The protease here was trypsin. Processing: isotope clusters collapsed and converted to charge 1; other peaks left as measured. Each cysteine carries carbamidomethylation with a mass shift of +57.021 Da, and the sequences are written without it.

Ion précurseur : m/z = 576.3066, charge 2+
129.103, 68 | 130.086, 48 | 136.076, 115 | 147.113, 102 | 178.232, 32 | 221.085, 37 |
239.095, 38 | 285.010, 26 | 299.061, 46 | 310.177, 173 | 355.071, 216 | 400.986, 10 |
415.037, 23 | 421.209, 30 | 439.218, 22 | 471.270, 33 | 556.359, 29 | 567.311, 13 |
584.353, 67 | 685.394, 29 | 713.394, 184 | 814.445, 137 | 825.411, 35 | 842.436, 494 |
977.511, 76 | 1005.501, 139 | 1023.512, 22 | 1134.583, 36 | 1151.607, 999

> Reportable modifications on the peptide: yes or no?
No, there is none to report.

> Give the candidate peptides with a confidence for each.
RSLNLEEYK (confidence 0.99)

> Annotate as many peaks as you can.
  129.103 y1-H2O
  130.086 y1-NH3
  136.076 immonium Y
  147.113 y1
  310.177 y2
  421.209 y3-H2O
  439.218 y3
  471.270 b4
  556.359 a5
  584.353 b5
  713.394 b6
  814.445 a7
  825.411 b7-NH3
  842.436 b7
  977.511 a8
  1005.501 b8
  1151.607 precursor

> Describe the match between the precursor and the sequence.
Theory gives m/z 576.3064; the error is then +0.4 ppm.

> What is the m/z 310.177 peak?
The peak at m/z 310.177 comes from y2, that is, the last 2 residues (YK), charge 1+.